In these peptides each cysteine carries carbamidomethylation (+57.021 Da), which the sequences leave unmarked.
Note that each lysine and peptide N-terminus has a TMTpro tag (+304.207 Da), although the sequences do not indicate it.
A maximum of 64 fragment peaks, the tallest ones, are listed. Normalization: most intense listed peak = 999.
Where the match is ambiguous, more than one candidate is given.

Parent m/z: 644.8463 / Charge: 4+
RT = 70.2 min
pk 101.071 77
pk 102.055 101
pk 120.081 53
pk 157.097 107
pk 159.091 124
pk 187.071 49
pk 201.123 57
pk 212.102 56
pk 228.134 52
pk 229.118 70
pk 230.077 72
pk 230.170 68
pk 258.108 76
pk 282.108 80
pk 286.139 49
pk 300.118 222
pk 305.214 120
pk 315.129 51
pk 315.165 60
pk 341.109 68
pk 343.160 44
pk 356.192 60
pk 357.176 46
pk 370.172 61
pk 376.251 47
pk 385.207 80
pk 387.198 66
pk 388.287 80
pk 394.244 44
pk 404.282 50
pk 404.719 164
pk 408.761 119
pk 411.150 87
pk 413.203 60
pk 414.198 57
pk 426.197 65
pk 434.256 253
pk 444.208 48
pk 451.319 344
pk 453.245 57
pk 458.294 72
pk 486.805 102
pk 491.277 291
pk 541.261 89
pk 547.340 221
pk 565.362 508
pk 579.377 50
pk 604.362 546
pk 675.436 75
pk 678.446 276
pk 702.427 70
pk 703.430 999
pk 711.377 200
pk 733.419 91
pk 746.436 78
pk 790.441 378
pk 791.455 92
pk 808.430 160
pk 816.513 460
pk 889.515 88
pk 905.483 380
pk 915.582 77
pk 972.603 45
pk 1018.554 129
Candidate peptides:
#1 EIWGVEPSDLQIPPPNIPRD (0.99)
Modified residues: only the fixed ones
Molecular formula: C111[13C]7H183N27[15N]2O35
Mass error: -1.8 ppm
Cleavages seen: 10 of 19
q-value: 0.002
Organism: Homo sapiens
Measured neutral mass: 2575.356 Da
Residues whose order the peaks leave open: P7-I12, P15-I17, P18-D20
Fragment ions: {"387.198": "y3 +PRD", "711.377": "y6 +PNI", "356.192": "y6^2", "808.430": "y7 +P", "404.719": "y7^2", "905.483": "y8 +P", "453.245": "y8^2", "434.256": "b1 +E", "547.340": "b2 +I", "733.419": "b3 +W", "790.441": "b4 +G", "889.515": "b5 +V", "1018.554": "b6 +E", "370.172": "y3-17", "282.108": "internal-PSD-18", "286.139": "internal-GVE", "300.118": "internal-PSD", "357.176": "internal-DLQ", "413.203": "internal-VEPS", "444.208": "internal-SDLQ", "541.261": "internal-PSDLQ", "101.071": "imm(Q)", "102.055": "imm(E)", "159.091": "imm(W)", "305.214": "whole tag"}

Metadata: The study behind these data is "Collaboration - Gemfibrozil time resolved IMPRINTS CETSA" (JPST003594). Organism: Homo sapiens. Sample conditions: strain: PC3; fraction: 8. The proteins were cleaved with trypsin. Measured on Q Exactive (HCD).